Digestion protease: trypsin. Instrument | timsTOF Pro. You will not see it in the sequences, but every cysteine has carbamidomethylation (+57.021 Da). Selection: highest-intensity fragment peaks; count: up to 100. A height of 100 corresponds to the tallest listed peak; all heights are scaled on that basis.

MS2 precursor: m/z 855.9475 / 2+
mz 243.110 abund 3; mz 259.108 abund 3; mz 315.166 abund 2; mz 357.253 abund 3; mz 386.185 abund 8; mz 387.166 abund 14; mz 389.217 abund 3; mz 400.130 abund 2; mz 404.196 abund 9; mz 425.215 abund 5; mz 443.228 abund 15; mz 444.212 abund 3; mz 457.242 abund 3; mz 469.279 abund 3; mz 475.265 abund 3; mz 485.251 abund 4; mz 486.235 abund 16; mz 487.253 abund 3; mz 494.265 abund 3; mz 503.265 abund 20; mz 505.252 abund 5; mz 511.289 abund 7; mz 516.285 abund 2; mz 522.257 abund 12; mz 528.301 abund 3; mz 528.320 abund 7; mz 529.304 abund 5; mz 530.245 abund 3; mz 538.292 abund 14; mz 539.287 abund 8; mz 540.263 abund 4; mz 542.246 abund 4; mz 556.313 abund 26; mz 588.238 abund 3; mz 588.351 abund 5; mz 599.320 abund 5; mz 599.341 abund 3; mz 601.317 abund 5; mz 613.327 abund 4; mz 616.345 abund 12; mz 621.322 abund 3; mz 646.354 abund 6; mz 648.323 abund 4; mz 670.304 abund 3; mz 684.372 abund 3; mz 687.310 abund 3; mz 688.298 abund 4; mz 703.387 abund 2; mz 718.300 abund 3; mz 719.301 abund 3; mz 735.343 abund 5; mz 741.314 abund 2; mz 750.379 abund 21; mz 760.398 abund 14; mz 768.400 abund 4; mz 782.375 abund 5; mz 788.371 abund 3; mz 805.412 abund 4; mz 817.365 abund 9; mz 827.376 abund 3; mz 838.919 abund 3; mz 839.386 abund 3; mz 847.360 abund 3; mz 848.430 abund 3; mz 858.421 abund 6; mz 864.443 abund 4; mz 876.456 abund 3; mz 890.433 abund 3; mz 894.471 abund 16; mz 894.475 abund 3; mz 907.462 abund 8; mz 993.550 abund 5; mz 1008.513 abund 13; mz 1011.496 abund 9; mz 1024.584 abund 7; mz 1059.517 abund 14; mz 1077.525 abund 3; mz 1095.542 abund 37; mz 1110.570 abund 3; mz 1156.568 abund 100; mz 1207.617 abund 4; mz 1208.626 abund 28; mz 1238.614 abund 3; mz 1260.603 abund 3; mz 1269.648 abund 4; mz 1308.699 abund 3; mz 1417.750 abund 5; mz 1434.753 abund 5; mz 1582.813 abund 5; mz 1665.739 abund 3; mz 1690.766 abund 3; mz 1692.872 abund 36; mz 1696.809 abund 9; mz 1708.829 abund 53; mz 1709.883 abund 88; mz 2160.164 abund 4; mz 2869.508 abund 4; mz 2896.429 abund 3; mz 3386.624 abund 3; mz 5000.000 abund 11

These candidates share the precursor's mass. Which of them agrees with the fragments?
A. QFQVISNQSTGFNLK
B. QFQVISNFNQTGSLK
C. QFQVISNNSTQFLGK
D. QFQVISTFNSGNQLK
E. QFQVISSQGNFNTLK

Candidate D.

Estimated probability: 99%
Labelled peaks:
259.108	b2-NH3
386.185	b3-H2O
387.166	b3-NH3
404.196	b3
475.265	a4
485.251	b4-H2O
486.235	b4-NH3
503.265	b4
588.351	a5
599.320	b5-NH3
616.345	b5
646.354	y6
703.387	b6
760.398	y7
890.433	y8-NH3
907.462	y8
1008.513	y9
1077.525	y10-H2O
1095.542	y10
1208.626	y11
1417.750	y13-H2O
1582.813	y14